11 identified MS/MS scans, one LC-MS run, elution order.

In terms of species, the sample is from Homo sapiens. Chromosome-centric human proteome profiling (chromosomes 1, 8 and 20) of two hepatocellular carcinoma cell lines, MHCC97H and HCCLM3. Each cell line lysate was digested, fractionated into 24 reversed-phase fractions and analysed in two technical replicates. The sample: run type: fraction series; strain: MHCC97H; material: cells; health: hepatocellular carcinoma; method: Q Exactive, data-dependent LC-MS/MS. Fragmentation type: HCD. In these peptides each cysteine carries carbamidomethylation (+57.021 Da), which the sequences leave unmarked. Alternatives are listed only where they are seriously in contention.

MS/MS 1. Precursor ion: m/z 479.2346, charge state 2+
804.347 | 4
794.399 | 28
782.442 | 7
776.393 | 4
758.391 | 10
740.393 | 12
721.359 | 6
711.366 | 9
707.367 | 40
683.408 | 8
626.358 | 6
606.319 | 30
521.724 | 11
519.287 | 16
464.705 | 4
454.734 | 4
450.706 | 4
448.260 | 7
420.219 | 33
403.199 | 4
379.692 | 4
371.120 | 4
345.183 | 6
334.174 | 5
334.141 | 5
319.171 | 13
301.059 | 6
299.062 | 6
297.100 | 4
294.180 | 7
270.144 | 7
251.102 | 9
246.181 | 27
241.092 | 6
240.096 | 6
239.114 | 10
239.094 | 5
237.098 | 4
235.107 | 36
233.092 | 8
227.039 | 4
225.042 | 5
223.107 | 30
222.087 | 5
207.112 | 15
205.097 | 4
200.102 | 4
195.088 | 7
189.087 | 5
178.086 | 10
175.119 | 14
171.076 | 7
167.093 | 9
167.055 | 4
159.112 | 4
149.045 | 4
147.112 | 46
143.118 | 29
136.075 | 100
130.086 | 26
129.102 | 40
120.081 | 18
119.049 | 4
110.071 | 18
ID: YSTSVTGSR
Probability: 99%
Explained intensity: 42%
Taxon: Homo sapiens
Precursor neutral mass: 956.455 Da
Fragment assignments: y1 (175.119) | y3 (319.171) | y4 (420.219) | y5 (519.287) | y6 (606.319) | y7 (707.367) | y8 (794.399) | b2 (251.102) | y7-H2O(2+) (345.183) | y8-H2O (776.393) | b2-H2O (233.092) | b3-H2O (334.141) | a2 (223.107) | internal ST-H2O (171.076) | internal ST (189.087) | imm Y (136.075)

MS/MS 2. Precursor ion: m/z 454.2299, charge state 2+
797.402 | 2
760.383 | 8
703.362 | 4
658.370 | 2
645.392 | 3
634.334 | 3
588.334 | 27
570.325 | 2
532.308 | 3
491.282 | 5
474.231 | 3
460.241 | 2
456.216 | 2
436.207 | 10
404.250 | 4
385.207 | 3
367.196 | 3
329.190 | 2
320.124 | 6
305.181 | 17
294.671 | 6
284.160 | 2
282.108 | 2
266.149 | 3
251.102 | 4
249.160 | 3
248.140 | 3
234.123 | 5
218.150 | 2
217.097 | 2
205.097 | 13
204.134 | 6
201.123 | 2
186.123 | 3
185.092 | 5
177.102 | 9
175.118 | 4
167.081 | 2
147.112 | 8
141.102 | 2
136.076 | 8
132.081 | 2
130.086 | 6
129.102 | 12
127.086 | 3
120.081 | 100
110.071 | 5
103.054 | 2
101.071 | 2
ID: FGDPSVTGK
Probability: 99%
Explained intensity: 75%
Taxon: Homo sapiens
Precursor neutral mass: 906.445 Da
Fragment assignments: y1 (147.112) | y2 (204.134) | y3 (305.181) | y4 (404.250) | y5 (491.282) | y6 (588.334) | y6(2+) (294.671) | y7 (703.362) | y8 (760.383) | b2 (205.097) | b3 (320.124) | y1-H2O (129.102) | y1-NH3 (130.086) | y2-H2O (186.123) | y6-H2O (570.325) | a2 (177.102) | internal PS-H2O (167.081) | internal PS (185.092) | internal VT (201.123) | internal PSV-H2O (266.149) | internal PSV (284.160) | internal PSVT (385.207) | imm F (120.081)

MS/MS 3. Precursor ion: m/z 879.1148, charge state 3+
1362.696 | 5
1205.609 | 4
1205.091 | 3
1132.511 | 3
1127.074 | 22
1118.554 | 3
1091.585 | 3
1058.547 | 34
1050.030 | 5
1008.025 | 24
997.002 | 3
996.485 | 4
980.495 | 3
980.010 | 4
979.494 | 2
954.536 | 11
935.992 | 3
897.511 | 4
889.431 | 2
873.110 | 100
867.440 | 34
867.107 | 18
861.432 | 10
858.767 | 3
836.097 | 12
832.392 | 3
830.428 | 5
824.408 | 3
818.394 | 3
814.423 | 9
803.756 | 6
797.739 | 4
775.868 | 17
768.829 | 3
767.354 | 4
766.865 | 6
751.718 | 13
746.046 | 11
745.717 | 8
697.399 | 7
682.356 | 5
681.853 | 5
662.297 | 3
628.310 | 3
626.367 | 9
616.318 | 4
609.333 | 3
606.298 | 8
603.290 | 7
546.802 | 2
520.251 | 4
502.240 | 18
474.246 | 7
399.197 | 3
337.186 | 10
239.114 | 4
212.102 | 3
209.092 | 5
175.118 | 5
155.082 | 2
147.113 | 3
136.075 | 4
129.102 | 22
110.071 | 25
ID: EPGVHTGSSRPPAPSSHGSLAPLGPSR
Probability: 90%
Explained intensity: 59%
Taxon: Homo sapiens
Precursor neutral mass: 2634.323 Da
Fragment assignments: y1 (175.118) | y6 (626.367) | y7 (697.399) | y9 (897.511) | y10 (954.536) | y11 (1091.585) | y14 (1362.696) | y14(2+) (681.853) | y17(2+) (814.423) | y19(2+) (935.992) | y21(2+) (1008.025) | y22(2+) (1058.547) | y23(2+) (1127.074) | y26(3+) (836.097) | b5 (520.251) | y4-NH3 (399.197) | y6-NH3 (609.333) | y22-NH3(2+) (1050.030) | y23-NH3(2+) (1118.554) | b2-H2O (209.092) | b5-H2O (502.240) | b6-H2O (603.290) | b13-H2O(2+) (628.310) | b17-H2O(2+) (832.392) | b21-H2O(2+) (996.485) | precursor-H2O(3+) (873.110) | internal PG (155.082) | internal HT (239.114) | imm H (110.071) | y14(2+) M+1 (682.356)

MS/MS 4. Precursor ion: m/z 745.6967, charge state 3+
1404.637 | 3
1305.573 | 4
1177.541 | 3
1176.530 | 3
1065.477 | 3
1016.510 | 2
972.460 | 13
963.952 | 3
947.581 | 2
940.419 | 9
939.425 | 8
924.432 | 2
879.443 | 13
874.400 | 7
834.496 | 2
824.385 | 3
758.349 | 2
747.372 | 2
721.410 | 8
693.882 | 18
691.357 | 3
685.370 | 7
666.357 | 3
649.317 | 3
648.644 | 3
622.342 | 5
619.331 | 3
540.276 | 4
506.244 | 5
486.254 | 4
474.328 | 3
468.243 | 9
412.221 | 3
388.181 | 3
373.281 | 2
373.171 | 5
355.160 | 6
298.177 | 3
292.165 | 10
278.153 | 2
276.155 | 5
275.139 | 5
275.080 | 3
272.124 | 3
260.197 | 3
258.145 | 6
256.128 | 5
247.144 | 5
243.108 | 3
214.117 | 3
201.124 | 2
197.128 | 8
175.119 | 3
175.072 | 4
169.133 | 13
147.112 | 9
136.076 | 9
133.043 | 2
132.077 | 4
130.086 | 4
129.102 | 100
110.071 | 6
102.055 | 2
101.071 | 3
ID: YKPVTNQVECHPYLTQ[Deamidated]EK
Probability: 99%
Explained intensity: 59%
Precursor neutral mass: 2234.068 Da
Fragment assignments: y1 (147.112) | y2 (276.155) | y4 (506.244) | y5 (619.331) | y7 (879.443) | y8 (1016.510) | y9 (1176.530) | y10 (1305.573) | y11 (1404.637) | y14(2+) (874.400) | y16(2+) (972.460) | y16(3+) (648.644) | b2 (292.165) | y1-H2O (129.102) | y1-NH3 (130.086) | y2-H2O (258.145) | y16-NH3(2+) (963.952) | b2-NH3 (275.139) | b6-H2O (685.370) | internal PVT (298.177) | internal PVTN (412.221) | internal PVTNQ (540.276) | imm Q (101.071) | imm E (102.055) | imm H (110.071) | imm C(cam) (133.043) | imm Y (136.076) | y9 M+1 (1177.541)

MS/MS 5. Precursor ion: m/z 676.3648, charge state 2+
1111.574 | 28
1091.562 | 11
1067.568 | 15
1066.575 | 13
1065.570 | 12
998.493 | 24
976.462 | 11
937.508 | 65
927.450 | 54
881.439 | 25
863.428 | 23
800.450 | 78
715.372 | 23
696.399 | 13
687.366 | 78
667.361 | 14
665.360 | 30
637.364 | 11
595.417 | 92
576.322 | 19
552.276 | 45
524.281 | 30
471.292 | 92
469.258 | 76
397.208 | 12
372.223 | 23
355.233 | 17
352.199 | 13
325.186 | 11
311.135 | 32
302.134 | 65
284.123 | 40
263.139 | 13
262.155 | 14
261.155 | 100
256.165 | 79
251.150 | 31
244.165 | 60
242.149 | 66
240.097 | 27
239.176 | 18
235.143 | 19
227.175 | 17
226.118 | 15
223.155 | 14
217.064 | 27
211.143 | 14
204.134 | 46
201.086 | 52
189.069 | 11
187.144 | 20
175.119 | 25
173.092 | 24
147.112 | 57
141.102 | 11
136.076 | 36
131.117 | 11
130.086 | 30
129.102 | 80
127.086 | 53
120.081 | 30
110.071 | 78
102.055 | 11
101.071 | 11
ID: AETLHLSEPLGGK
Probability: 99%
Explained intensity: 58%
Taxon: Homo sapiens
Precursor neutral mass: 1350.715 Da
Fragment assignments: y1 (147.112) | y2 (204.134) | y3 (261.155) | y5 (471.292) | y7 (687.366) | y8 (800.450) | y9 (937.508) | y9(2+) (469.258) | y11(2+) (576.322) | b2 (201.086) | b3 (302.134) | b5 (552.276) | b6 (665.360) | b8 (881.439) | b10 (1091.562) | y1-H2O (129.102) | y1-NH3 (130.086) | b3-H2O (284.123) | b4-H2O (397.208) | b8-H2O (863.428) | a2 (173.092) | a5 (524.281) | a6 (637.364) | precursor-H2O(2+) (667.361) | internal PL (211.143) | internal LH-CO (223.155) | internal LH (251.150) | internal PLGG (325.186) | internal TLH (352.199) | imm E (102.055) | imm H (110.071)

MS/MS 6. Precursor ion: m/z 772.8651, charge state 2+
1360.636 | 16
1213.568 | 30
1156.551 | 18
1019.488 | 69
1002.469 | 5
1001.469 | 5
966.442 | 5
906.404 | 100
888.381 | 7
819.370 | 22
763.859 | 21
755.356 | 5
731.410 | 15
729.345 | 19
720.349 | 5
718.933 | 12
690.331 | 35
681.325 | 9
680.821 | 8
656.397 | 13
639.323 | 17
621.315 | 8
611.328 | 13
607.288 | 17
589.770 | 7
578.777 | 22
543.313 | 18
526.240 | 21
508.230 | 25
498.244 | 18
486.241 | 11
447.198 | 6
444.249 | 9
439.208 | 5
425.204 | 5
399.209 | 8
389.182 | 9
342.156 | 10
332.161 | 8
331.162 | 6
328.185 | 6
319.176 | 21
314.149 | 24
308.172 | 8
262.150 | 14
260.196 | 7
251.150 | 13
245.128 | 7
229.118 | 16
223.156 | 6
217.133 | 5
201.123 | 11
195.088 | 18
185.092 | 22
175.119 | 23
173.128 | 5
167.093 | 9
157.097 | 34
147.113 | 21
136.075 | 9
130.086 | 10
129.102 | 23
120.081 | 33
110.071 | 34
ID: SPFGHLSEGFSHSR
Probability: 99%
Explained intensity: 79%
Taxon: Homo sapiens
Precursor neutral mass: 1543.716 Da
Fragment assignments: y1 (175.119) | y2 (262.150) | y3 (399.209) | y4 (486.241) | y6 (690.331) | y7 (819.370) | y8 (906.404) | y9 (1019.488) | y10 (1156.551) | y10(2+) (578.777) | y11 (1213.568) | y11(2+) (607.288) | y12 (1360.636) | y12(2+) (680.821) | y13(2+) (729.345) | b2 (185.092) | b3 (332.161) | b4 (389.182) | b5 (526.240) | b6 (639.323) | y9-H2O (1001.469) | y9-NH3 (1002.469) | y13-H2O(2+) (720.349) | b3-H2O (314.149) | b5-H2O (508.230) | b6-H2O (621.315) | a2 (157.097) | a5 (498.244) | a6 (611.328) | precursor-H2O(2+) (763.859) | internal GH-CO (167.093) | internal LS-CO (173.128) | internal GH (195.088) | internal LS (201.123) | internal PF-CO (217.133) | internal HL-CO (223.156) | internal PF (245.128) | internal HL (251.150) | internal GHL (308.172) | internal FGH (342.156) | internal PFGH (439.208) | imm H (110.071) | imm F (120.081) | y12(2+) M+1 (681.325)

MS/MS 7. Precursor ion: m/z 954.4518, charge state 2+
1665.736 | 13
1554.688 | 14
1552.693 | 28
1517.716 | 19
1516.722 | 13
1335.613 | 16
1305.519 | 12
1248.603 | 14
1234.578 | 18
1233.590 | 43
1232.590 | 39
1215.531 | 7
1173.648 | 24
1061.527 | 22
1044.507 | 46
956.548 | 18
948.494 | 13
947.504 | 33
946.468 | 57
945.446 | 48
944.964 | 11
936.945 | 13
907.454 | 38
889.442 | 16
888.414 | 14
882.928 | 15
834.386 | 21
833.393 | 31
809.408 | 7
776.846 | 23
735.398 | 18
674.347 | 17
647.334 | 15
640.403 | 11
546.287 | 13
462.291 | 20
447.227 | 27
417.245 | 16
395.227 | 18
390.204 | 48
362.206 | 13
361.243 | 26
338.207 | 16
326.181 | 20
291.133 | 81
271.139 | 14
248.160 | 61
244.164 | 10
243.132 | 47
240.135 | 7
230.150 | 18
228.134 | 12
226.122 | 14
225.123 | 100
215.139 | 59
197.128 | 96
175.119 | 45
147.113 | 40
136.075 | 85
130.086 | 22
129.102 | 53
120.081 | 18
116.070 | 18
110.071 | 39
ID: [Acetyl]-TVIGCSGFHGDCLTLTK
Probability: 99%
Explained intensity: 47%
Taxon: Homo sapiens
Precursor neutral mass: 1906.889 Da
Fragment assignments: y1 (147.113) | y2 (248.160) | y3 (361.243) | y4 (462.291) | y6 (735.398) | y8 (907.454) | y9 (1044.507) | y11 (1248.603) | y12 (1335.613) | y14 (1552.693) | y14(2+) (776.846) | y15(2+) (833.393) | y16(2+) (882.928) | b2 (243.132) | y1-H2O (129.102) | y1-NH3 (130.086) | y2-H2O (230.150) | y8-H2O (889.442) | b2-H2O (225.123) | b3-H2O (338.207) | b4-H2O (395.227) | a1 (116.070) | a2 (215.139) | precursor-H2O(2+) (945.446) | imm H (110.071) | imm F (120.081)

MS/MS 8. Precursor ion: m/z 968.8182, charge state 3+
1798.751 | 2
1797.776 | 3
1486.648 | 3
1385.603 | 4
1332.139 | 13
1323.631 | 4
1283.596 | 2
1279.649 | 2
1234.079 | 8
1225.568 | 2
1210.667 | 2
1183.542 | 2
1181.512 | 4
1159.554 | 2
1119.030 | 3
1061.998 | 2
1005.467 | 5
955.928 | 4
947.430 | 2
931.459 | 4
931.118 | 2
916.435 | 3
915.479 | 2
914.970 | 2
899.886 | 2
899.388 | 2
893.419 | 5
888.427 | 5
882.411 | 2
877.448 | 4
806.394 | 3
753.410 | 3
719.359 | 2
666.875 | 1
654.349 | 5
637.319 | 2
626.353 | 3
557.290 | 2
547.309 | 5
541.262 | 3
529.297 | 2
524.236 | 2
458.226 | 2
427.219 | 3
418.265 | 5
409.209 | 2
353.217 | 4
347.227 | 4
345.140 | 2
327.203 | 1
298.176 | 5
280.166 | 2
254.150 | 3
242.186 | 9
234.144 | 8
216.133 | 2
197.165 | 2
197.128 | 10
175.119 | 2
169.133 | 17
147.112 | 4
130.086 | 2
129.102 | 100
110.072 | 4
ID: IKPVTENLVLSSHTGFCQSSGDEALSK
Probability: 99%
Explained intensity: 77%
Taxon: Homo sapiens
Precursor neutral mass: 2903.433 Da
Fragment assignments: y1 (147.112) | y2 (234.144) | y3 (347.227) | y4 (418.265) | y5 (547.309) | y7 (719.359) | y8 (806.394) | y9 (893.419) | y11 (1181.512) | y13 (1385.603) | y14 (1486.648) | y17 (1797.776) | y17(2+) (899.388) | y18(2+) (955.928) | y19(2+) (1005.467) | y20(2+) (1061.998) | y21(2+) (1119.030) | y22(2+) (1183.542) | y23(2+) (1234.079) | y24(2+) (1283.596) | y25(2+) (1332.139) | y25(3+) (888.427) | y26(3+) (931.118) | b2 (242.186) | y1-H2O (129.102) | y1-NH3 (130.086) | y2-H2O (216.133) | y5-H2O (529.297) | y18-NH3(2+) (947.430) | y23-NH3(2+) (1225.568) | y25-NH3(2+) (1323.631) | internal PVT-H2O (280.166) | internal PVT (298.176) | internal NLV (327.203) | internal TEN (345.140) | internal PVTE (427.219) | internal TENL (458.226) | internal PVTEN (541.262) | internal PVTENL (654.349) | imm H (110.072) | y17(2+) M+1 (899.886) | y26(3+) M+1 (931.459)

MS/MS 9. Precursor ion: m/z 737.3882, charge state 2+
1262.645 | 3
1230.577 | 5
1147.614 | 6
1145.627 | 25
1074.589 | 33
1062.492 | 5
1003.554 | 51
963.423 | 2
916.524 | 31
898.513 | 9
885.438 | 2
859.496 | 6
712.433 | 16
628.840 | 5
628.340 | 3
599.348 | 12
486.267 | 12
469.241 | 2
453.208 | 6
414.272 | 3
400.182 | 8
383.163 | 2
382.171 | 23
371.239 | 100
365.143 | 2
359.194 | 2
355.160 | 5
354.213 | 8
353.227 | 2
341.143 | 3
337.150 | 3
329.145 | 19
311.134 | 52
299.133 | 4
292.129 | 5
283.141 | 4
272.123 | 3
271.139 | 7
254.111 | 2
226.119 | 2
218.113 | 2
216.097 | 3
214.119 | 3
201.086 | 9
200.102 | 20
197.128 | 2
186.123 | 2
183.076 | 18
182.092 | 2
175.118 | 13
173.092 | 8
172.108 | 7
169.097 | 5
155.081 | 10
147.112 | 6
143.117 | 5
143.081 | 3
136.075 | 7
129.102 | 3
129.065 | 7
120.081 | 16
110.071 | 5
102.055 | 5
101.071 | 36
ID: EAQAASGFLLDPVR
Probability: 99%
Explained intensity: 83%
Taxon: Homo sapiens
Precursor neutral mass: 1472.762 Da
Fragment assignments: y1 (175.118) | y3 (371.239) | y4 (486.267) | y5 (599.348) | y6 (712.433) | y7 (859.496) | y8 (916.524) | y9 (1003.554) | y10 (1074.589) | y11 (1145.627) | b2 (201.086) | b3 (329.145) | b4 (400.182) | y3-H2O (353.227) | y3-NH3 (354.213) | y4-NH3 (469.241) | y8-H2O (898.513) | y12-H2O(2+) (628.340) | b2-H2O (183.076) | b3-H2O (311.134) | b4-H2O (382.171) | b5-H2O (453.208) | a1 (102.055) | a2 (173.092) | internal AA (143.081) | internal AQ-CO (172.108) | internal PV (197.128) | internal AQ (200.102) | internal ASG (216.097) | internal AQA (271.139) | internal SGF (292.129) | imm Q (101.071) | imm F (120.081)

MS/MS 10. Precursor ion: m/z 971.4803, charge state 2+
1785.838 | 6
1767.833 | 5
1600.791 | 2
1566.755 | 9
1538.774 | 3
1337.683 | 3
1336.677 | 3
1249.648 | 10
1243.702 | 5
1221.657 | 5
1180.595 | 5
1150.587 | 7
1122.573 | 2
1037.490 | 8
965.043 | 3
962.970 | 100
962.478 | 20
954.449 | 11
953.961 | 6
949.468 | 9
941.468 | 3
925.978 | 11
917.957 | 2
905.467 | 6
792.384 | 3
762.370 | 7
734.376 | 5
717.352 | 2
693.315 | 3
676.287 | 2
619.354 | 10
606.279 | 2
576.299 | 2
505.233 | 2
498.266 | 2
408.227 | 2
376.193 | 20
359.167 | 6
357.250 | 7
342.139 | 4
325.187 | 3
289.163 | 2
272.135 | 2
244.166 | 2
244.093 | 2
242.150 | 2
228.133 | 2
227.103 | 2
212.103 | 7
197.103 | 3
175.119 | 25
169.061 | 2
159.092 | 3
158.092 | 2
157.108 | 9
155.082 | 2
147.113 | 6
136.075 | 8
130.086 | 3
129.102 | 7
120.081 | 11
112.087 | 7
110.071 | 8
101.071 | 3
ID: RGQFCIFQLVSTESNR
Probability: 99%
Explained intensity: 69%
Taxon: Homo sapiens
Precursor neutral mass: 1940.946 Da
Fragment assignments: y1 (175.119) | y2 (289.163) | y3 (376.193) | y4 (505.233) | y5 (606.279) | y6 (693.315) | y7 (792.384) | y8 (905.467) | y10 (1180.595) | y13 (1600.791) | y15 (1785.838) | b6 (762.370) | b8 (1037.490) | b9 (1150.587) | b10 (1249.648) | b11 (1336.677) | b13 (1566.755) | b15 (1767.833) | y1-H2O (157.108) | y1-NH3 (158.092) | y2-NH3 (272.135) | y3-NH3 (359.167) | y6-NH3 (676.287) | b2-NH3 (197.103) | a6 (734.376) | a10 (1221.657) | a13 (1538.774) | precursor-H2O(2+) (962.478) | precursor-NH3(2+) (962.970) | internal QL (242.150) | imm Q (101.071) | imm R-NH3 (112.087) | imm F (120.081) | b11 M+1 (1337.683)

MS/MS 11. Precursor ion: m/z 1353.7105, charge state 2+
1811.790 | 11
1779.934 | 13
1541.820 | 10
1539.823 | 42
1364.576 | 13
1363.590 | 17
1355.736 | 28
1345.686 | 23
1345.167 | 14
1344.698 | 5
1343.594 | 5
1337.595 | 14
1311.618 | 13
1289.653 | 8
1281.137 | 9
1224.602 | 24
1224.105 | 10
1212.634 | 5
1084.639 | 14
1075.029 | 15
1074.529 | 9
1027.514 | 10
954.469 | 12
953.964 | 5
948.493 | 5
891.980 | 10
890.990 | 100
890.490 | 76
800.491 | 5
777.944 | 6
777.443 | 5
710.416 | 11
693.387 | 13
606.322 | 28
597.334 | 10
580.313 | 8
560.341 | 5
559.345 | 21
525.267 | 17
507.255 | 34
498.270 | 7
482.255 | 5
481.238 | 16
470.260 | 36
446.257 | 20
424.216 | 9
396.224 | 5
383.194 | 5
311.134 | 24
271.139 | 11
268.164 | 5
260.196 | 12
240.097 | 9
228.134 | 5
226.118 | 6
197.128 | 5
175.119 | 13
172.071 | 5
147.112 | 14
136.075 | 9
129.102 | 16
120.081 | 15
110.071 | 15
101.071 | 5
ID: [Gln->pyro-Glu]-QQALTVSTDPEHRFELALQLGELK
Probability: 90%
Explained intensity: 54%
Taxon: Homo sapiens
Precursor neutral mass: 2705.406 Da
Fragment assignments: y1 (147.112) | y2 (260.196) | y4 (446.257) | y5 (559.345) | y7 (800.491) | y13(2+) (777.443) | y15(2+) (890.490) | b2 (240.097) | b3 (311.134) | b4 (424.216) | b5 (525.267) | b17(2+) (953.964) | b19(2+) (1074.529) | b22(2+) (1224.105) | y1-H2O (129.102) | b5-H2O (507.255) | b6-H2O (606.322) | a4 (396.224) | precursor-H2O(2+) (1344.698) | imm Q (101.071) | imm H (110.071) | imm F (120.081) | y13(2+) M+1 (777.944) | y15(2+) M+1 (890.990) | b17(2+) M+1 (954.469) | b19(2+) M+1 (1075.029) | b22(2+) M+1 (1224.602)